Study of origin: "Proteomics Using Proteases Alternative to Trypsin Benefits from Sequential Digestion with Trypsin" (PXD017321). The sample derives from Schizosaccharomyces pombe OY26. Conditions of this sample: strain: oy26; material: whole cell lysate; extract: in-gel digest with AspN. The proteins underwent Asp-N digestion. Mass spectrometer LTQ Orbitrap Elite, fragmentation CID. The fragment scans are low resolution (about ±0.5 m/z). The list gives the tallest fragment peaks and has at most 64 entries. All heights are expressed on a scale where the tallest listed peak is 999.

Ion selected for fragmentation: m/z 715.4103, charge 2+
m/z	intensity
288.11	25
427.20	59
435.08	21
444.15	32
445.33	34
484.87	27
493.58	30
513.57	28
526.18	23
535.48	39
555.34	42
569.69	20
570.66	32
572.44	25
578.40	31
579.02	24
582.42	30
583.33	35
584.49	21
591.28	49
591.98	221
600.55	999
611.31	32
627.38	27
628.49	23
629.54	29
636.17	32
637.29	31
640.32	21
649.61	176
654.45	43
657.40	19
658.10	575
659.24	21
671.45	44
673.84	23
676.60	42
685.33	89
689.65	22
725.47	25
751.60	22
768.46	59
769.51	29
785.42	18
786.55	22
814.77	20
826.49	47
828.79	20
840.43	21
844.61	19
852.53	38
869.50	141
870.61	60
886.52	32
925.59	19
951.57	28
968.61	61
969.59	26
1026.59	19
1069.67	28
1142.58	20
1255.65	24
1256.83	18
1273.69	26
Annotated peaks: 288.11 -> y2, 445.33 -> b4, 526.18 -> b5-H2O, 555.34 -> y4-NH3, 572.44 -> y4, 600.55 -> y10^2+, 627.38 -> b6-H2O, 654.45 -> y5-NH3, 658.10 -> y11^2+, 671.45 -> y5, 768.46 -> y6-NH3, 769.51 -> y6-NH3 isotope, 840.43 -> b8-H2O, 869.50 -> y7-NH3, 870.61 -> y7-NH3 isotope, 886.52 -> y7, 1069.67 -> y9-NH3, 1142.58 -> b10, 1255.65 -> b11, 1256.83 -> b11 isotope
Assignment: DDLTVTNVKRLR (99%)
Chemical formula: C60H108N20O20 | Calculated monoisotopic mass: 1428.8049 Da | Precursor error: +0.8 ppm | Matched intensity: 58% | Backbone bonds with an ion: 8 of 11 | Measured neutral mass: 1428.806 Da | Cleavage: one end was not made by the enzyme | Order not shown by the fragments: L3-T4, T6-N7, K9-R10